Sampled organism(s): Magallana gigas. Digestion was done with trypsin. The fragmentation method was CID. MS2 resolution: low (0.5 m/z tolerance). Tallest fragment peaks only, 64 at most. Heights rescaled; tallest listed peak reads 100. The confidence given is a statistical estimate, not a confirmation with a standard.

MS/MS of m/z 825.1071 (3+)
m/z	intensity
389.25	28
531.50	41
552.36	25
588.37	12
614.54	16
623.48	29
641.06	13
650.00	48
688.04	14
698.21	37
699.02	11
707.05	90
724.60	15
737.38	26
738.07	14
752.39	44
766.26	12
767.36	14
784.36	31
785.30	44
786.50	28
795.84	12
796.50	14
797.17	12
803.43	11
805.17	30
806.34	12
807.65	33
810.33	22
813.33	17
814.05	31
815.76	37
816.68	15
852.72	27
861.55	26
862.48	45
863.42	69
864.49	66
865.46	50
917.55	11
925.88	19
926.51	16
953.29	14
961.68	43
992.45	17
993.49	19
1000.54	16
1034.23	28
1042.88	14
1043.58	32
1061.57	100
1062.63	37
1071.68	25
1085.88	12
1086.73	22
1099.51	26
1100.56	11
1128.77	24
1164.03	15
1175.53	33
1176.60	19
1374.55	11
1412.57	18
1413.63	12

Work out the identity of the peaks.
389.25: y4
552.36: y5
623.48: y6
752.39: y7
865.46: y8
1061.57: y10
531.50: y10++
1175.53: y11
588.37: y11++
688.04: y13++
737.38: y14++
1000.54: b9
1099.51: b10
614.54: b11++
650.00: b12++
707.05: b13++
805.17: b15++
861.55: b16++
925.88: b17++
961.68: b18++
1071.68: b20++
641.06: b12-H2O++
852.72: b16-H2O++
1034.23: b19-H2O++
1128.77: b21++ or y21-H2O++
1164.03: b22++ or y22-H2O++
1062.63: y10 M+1
1100.56: b10 M+1
1176.60: y11 M+1

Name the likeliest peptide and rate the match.
1) KATTLEDQIVQANPVLEAYGNAK [near certain, 99%]